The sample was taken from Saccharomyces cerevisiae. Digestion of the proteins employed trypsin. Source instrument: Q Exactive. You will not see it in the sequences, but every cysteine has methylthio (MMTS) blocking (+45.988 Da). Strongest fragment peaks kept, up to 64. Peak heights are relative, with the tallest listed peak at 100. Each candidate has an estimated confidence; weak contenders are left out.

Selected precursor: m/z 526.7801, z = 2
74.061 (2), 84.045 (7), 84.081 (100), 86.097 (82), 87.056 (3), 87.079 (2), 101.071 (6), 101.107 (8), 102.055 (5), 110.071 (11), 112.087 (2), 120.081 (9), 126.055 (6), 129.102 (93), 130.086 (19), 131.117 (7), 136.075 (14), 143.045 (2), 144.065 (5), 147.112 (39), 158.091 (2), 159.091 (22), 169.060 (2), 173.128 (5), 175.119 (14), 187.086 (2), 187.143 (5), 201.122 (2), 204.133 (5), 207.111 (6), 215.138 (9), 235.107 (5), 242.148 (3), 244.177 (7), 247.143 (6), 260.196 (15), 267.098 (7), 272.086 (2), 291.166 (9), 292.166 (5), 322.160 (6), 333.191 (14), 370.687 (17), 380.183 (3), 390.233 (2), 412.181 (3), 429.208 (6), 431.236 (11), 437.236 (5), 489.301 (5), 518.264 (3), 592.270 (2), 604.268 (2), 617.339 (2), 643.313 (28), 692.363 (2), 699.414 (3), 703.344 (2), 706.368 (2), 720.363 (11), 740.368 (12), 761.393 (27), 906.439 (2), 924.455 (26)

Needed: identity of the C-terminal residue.
Lysine, written K.

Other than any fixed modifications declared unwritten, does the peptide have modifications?
Modifications to report: none.

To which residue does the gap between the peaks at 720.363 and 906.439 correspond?
Delta = 186.076; match: tryptophan (W) (residue mass 186.079).

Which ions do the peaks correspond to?
84.081 (Imm-K-NH3), 129.102 (y1-H2O), 147.112 (y1), 761.393 (y7), 924.455 (y8), 159.091 (Imm-W), 130.086 (y1-NH3), 136.075 (Imm-Y), 333.191 (y2), 720.363 (b7), 101.107 (a1), 292.166 (b2), 87.056 (Imm-N), 518.264 (precursor-NH3++), 604.268 (b6-NH3), 906.439 (b8), 617.339 (y5), 703.344 (b7-NH3)

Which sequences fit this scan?
KYGSANVWK
How sure: almost certain, 99%
Alternative assignments: -

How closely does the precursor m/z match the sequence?
The error is +0.5 ppm, given a calculated m/z of 526.7798.

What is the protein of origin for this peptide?
Serine/threonine-protein phosphatase PP2A-1 catalytic subunit (PPH21, P23594), residues 196 to 204; it is shared, with other genes numbering 1.

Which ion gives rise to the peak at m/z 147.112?
You are looking at y1 at m/z 147.112, which corresponds to the last residue (K), charge 1+.